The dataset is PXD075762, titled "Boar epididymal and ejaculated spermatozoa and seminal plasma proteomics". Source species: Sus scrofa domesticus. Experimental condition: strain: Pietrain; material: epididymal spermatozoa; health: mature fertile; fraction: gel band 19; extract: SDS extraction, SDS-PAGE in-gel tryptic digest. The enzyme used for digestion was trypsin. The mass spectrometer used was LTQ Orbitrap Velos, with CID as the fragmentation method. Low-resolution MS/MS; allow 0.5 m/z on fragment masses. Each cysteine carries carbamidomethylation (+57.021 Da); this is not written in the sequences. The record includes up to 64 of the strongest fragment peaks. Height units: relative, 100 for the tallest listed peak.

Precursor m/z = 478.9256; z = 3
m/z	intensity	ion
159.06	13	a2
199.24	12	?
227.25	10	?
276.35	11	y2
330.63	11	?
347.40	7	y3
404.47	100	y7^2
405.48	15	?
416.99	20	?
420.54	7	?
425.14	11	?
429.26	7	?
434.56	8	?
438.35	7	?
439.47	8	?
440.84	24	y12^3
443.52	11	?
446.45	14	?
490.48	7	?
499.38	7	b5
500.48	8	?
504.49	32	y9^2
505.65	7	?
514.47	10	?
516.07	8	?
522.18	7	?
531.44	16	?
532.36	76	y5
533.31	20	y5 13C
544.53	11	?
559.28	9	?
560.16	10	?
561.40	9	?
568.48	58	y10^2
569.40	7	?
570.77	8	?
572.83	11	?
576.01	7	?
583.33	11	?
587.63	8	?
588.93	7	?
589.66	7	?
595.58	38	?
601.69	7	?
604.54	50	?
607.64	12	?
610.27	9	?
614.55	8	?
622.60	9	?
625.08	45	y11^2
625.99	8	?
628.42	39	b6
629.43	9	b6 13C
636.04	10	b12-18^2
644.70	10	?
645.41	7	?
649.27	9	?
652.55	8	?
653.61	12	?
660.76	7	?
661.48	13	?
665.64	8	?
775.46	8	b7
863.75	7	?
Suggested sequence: DALKAEFKANAEK
Estimated confidence: near certain, 99%
Not ruled out: nothing close
Mods: none
Molecular formula: C63H103N17O21
Calculated monoisotopic mass: 1433.7514 Da
Cleavages seen: 10 of 12
Precursor neutral mass: 1433.755 Da
Residues the ladder does not order: A9-N10, E12-K13